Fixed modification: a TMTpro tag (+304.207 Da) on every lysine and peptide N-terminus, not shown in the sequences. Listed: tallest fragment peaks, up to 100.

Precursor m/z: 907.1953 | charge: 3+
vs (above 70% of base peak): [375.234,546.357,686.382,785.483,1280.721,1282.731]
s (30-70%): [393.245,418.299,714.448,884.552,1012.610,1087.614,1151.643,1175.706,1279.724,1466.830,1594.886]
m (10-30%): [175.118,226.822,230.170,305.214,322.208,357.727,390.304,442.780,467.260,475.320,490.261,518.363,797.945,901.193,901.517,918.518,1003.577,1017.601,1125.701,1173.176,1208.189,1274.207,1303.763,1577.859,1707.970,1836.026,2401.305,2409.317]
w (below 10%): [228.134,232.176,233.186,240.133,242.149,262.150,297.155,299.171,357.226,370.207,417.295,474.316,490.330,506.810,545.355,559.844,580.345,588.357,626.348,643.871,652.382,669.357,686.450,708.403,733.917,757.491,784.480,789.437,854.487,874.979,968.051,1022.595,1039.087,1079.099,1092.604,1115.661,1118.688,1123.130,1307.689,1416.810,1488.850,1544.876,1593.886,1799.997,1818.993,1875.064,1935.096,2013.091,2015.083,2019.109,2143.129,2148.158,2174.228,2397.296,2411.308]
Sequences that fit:
#1 IGAPAAVQIQYQGKPVDLSR (confidence 0.99)
Elemental formula: C110[13C]14H205N29[15N]4O34
Precursor mass error: -1.4 ppm
Matched intensity: 69%
Cleavages seen: 18 of 19
Neutral mass: 2718.564 Da
Peaks accounted for: y1 at 175.12, internal VQ at 228.13, internal APA at 240.13, internal QI at 242.15, y2 at 262.15, internal GAPA at 297.16, internal AVQ at 299.17, cleaved tag at 305.21, y3-H2O at 357.23, internal QIQ at 370.21, y3 at 375.23, a1 at 390.30, b1 at 418.30, internal PAAVQ at 467.26, b2 at 475.32, y4 at 490.26, internal GK at 490.33, a3 at 518.36, b3 at 546.36, y7(2+) at 559.84, internal PAAVQI at 580.35, y8(2+) at 588.36, y9-NH3(2+) at 643.87, y9(2+) at 652.38, y6-NH3 at 669.36, y6 at 686.38, a5 at 686.45, b5 at 714.45, y10(2+) at 733.92, a6 at 757.49, b6 at 785.48, y11-NH3(2+) at 789.44, y11(2+) at 797.95, y12(2+) at 854.49, b7 at 884.55, p-H2O(3+) at 901.19, p-NH3(3+) at 901.52, y13(2+) at 918.52, y14(2+) at 968.05, y15(2+) at 1003.58, b8 at 1012.61, b14(2+) at 1017.60, y16(2+) at 1039.09, y17-NH3(2+) at 1079.10, y17(2+) at 1087.61, b16(2+) at 1115.66, y7 at 1118.69, y18(2+) at 1123.13, b9 at 1125.70, y19(2+) at 1151.64, b17(2+) at 1173.18, y8 at 1175.71, y9 at 1303.76, b11 at 1416.81, y10 at 1466.83, b12 at 1544.88, y11-NH3 at 1577.86, y11 at 1594.89, y12 at 1707.97, y13-NH3 at 1818.99, y13 at 1836.03, y14 at 1935.10, y17 at 2174.23

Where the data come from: Digestion enzyme: trypsin. Tandem mass spectra were obtained on Orbitrap Fusion Lumos.